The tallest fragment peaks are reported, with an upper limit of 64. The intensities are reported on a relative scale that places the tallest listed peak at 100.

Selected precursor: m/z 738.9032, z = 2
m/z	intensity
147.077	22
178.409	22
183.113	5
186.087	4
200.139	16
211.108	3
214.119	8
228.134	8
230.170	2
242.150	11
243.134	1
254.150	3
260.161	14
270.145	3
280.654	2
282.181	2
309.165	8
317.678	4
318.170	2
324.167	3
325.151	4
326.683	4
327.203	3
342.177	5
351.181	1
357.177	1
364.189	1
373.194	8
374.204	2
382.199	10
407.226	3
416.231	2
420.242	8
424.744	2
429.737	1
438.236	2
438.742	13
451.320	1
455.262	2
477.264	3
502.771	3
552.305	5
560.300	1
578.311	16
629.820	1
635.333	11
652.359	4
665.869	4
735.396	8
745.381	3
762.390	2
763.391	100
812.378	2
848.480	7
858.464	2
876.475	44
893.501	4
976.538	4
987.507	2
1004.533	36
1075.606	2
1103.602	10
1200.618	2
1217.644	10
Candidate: (tmtpro)-DGTGQIQVNIQ
How sure: very high
Runners-up: n/a
Mods: a TMTpro tag on the N-terminus
Precursor mass error: +0.9 ppm
Explained intensity: 73%
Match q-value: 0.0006
Protein: Calpain small subunit 1 (CAPNS1, P04632)
Residues: 249-259
Observed mass: 1475.792 Da
Residues the ladder does not order: none
Ions assigned: 147.077 y_1 +Q, 260.161 y_2 +I, 374.204 y_3 +N, 420.242 b_1 +(tmtpro)-D, 477.264 b_2 +G, 578.311 b_3 +T, 635.333 b_4 +G, 763.391 b_5 +Q, 876.475 b_6 +I, 1004.533 b_7 +Q, 1103.602 b_8 +V, 1217.644 b_9 +N, 242.150 y_2-H2O, 243.134 y_2-NH3, 357.177 y_3-NH3, 455.262 y_4-H2O, 560.300 b_3-H2O, 745.381 b_5-H2O, 858.464 b_6-H2O, 987.507 b_7-NH3, 1200.618 b_9-NH3, 735.396 a_5, 848.480 a_6, 976.538 a_7, 1075.606 a_8, 186.087 int GQ, 200.139 int QV-CO, 214.119 int VN, 228.134 int QV, 327.203 int VNI, 342.177 int QVN

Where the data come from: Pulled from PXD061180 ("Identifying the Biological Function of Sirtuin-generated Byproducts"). The sample was obtained from Homo sapiens. Recorded for this sample: strain: HCT116; material: cell lysate; extract: soluble fraction after 48-58 °C heat gradient; multiplexed treatments: water control, O-acetyl-ADP-ribose, ADP-ribose, nicotinamide, NAD, AMP (1 mM each). Peptides were generated by digestion with trypsin. Acquired on Orbitrap Fusion Lumos with HCD.